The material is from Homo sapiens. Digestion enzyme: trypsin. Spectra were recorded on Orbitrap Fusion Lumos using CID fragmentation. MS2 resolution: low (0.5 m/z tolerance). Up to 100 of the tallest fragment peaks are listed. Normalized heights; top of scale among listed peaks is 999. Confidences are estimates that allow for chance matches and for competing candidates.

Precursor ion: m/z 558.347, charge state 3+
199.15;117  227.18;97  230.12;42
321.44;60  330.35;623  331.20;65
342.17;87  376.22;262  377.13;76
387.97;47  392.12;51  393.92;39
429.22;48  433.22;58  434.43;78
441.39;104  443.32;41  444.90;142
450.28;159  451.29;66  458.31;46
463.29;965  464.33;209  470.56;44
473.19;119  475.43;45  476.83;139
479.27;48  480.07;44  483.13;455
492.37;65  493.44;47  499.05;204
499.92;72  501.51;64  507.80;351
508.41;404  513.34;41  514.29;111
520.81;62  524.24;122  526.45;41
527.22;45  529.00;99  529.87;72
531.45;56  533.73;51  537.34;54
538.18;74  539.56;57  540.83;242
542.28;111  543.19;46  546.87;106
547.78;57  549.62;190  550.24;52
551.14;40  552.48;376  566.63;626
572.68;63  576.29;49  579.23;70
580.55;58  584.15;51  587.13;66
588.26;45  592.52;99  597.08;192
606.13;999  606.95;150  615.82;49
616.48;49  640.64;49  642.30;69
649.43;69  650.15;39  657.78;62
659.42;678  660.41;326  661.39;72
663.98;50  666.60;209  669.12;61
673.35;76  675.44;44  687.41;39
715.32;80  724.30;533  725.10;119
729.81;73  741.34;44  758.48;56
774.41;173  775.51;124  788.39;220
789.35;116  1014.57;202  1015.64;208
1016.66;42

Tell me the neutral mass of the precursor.
From (m/z − 1.00728) × 3 we get 1672.019 Da.

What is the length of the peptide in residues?
11 residues.

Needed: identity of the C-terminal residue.
Lysine, written K.

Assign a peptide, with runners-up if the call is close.
- LIDTVK[TMT6plex]DPVSK[TMT6plex] [secure, 99%]

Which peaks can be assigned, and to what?
376.22,y1
463.29,y2
659.42,y4
330.35,y4++
774.41,y5
566.63,y6++
666.60,y8++
444.90,y8+++
724.30,y9++
483.13,y9+++
227.18,b2
342.17,b3
443.32,b4
542.28,b5
450.28,b6++
1014.57,b7
507.80,b7++
606.13,b9++
649.43,b10++
524.24,b5-H2O
441.39,b6-H2O++
597.08,b9-H2O++
199.15,a2
552.48,parent-H2O+++
377.13,y1 13C
464.33,y2 13C
543.19,b5 13C
660.41,y4 13C

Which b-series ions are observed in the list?
b2, b3, b4, b5, b6, b7, b9 and b10.

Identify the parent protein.
Casein kinase II subunit alpha' (CSNK2A2, P19784), residues 98 to 108.

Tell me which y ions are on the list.
y1, y2, y4, y5, y6, y8 and y9.

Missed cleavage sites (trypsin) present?
Missed cleavages: 1; C-terminal to K6.